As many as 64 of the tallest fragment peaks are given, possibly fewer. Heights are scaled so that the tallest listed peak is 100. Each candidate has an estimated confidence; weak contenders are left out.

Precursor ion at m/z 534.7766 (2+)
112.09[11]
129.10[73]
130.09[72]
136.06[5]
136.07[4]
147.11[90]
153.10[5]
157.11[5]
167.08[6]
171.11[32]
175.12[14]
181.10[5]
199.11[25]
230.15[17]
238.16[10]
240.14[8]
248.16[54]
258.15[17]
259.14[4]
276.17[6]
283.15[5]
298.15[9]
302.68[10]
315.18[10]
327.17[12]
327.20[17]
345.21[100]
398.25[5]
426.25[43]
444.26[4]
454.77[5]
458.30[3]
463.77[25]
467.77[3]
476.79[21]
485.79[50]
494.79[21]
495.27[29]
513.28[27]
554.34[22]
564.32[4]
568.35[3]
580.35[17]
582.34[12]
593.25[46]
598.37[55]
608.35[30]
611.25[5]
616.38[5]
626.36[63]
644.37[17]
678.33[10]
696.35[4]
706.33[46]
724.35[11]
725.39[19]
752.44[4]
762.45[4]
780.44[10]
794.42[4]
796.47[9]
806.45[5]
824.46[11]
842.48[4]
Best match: RTS(ph)VSLPTK, highly likely, 85% / RT(ph)SVSLPTK, less likely, 10%
Molecular formula: C42H78N13O17P | Monoisotopic mass: 1067.5376 Da | Share of listed intensity explained: 62% | Bond coverage: 4 of 8 | Precursor neutral mass: 1067.539 Da | Order taken from the database: R1-S5
Peak identities (first sequence): 147.11 -> y1, 248.16 -> y2, 345.21 -> y3, 458.30 -> y4, 611.25 -> b5, 129.10 -> y1-18, 130.09 -> y1-17, 230.15 -> y2-18, 327.20 -> y3-18, 327.17 -> b3-98, 426.25 -> b4-98, 513.28 -> b5-98, 593.25 -> b5-18, 626.36 -> b6-98, 706.33 -> b6-18, 824.46 -> b8-98, 485.79 -> p-98^2, 171.11 -> internal PT-28, 181.10 -> internal PT-18, 199.11 -> internal PT, 112.09 -> immonium R-17

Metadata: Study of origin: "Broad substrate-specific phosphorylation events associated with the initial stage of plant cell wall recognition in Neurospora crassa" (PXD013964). The sample derives from Neurospora crassa. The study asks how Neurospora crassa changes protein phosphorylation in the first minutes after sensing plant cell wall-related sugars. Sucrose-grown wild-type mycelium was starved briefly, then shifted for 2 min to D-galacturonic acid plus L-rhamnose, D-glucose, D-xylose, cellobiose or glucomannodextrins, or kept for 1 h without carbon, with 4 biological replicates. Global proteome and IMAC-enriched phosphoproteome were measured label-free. Enzyme used for proteolysis: trypsin. Source instrument: Q Exactive.